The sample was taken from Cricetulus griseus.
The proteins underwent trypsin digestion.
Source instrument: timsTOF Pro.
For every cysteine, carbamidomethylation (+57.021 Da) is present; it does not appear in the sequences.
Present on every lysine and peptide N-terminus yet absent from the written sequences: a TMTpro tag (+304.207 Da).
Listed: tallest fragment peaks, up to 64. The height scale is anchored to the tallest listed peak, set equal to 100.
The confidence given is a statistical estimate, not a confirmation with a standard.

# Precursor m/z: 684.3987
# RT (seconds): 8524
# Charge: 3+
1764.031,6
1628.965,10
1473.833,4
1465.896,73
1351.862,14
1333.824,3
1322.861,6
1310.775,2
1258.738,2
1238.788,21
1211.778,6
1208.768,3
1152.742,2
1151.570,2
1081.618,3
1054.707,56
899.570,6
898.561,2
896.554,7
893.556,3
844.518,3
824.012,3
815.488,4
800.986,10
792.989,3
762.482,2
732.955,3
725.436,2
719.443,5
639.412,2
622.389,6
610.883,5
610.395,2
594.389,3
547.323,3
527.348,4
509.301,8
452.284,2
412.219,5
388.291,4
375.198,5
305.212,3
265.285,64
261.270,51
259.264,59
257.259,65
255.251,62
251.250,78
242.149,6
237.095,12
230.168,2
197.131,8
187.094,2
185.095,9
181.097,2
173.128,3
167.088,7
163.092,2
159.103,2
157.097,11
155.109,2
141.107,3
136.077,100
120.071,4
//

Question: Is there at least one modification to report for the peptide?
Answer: Modifications to report: none.

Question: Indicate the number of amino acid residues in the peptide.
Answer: 12 residues.

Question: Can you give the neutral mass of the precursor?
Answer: Result 2050.174 Da; calc: (m/z − 1.00728) × 3.

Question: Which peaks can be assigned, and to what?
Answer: 452.284 is b1 +F, 509.301 is b2 +G, 622.389 is b3 +I, 1054.707 is b4 +K, 1238.788 is b6 +PS, 1351.862 is b7 +I, 1465.896 is b8 +N, 1628.965 is b9 +Y, 242.149 is y2-H2O, 610.883 is b6-H2O(2+), 1333.824 is b7-H2O, 594.389 is a3, 412.219 is int(PSIN), 136.077 is Imm-Y

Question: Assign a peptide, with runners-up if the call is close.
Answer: {"FGIKPSINYYQL": "very high, 99%"}

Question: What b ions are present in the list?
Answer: b1, b2, b3, b4, b6, b7, b8 and b9.